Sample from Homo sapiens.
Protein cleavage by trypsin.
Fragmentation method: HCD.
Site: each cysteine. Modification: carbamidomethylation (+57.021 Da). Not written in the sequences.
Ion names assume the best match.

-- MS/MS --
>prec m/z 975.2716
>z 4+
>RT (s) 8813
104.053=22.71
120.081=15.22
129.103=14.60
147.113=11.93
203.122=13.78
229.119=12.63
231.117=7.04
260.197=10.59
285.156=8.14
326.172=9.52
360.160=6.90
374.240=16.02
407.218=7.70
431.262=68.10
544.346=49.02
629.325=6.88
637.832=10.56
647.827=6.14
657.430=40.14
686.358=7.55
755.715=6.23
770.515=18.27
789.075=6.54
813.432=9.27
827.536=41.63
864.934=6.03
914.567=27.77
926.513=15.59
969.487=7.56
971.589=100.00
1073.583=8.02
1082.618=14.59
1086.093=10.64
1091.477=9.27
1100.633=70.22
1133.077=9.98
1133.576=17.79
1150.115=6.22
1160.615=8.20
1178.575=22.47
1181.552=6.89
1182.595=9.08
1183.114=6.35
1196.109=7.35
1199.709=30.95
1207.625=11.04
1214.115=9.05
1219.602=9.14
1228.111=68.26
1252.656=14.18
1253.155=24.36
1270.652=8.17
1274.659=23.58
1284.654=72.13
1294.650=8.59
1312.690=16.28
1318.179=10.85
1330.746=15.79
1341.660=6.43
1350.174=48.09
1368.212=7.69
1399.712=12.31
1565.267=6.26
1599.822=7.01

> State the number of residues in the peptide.
35 residues long.

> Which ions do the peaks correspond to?
M immonium 104.053, F immonium 120.081, y1-H2O 129.103, y1 147.113, MV-CO internal 203.122, LD internal 229.119, MV internal 231.117, y2 260.197, LGN internal 285.156, PLD internal 326.172, MVE internal 360.160, y3 374.240, b7^2 407.218, y4 431.262, y5 544.346, b11-NH3^2 629.325, b11^2 637.832, y6 657.430, b12^2 686.358, y7 770.515, b7 813.432, y8 827.536, b15^2 864.934, y9 914.567, b8 926.513, y10 971.589, b9 1073.583, y11-H2O 1082.618, y11 1100.633, y21^2 1150.115, b10 1160.615, b20^2 1178.575, y12 1199.709, y22^2 1207.625, b21-NH3^2 1219.602, b21^2 1228.111, b11 1274.659, b22^2 1284.654, y24^2 1312.690, y13 1330.746, b23-NH3^2 1341.660, b23^2 1350.174, b24^2 1399.712, b14 1599.822

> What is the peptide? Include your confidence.
KPVNVQM[Oxidation]LFSNPLDEPVRDCVLMVEGSGLLLGNLK
How sure: 0.90
Close rivals: none

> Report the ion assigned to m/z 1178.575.
The ion at m/z 1178.575 is b20^2, corresponding to the first 20 residues (KPVNVQMLFSNPLDEPVRDC), charge 2+.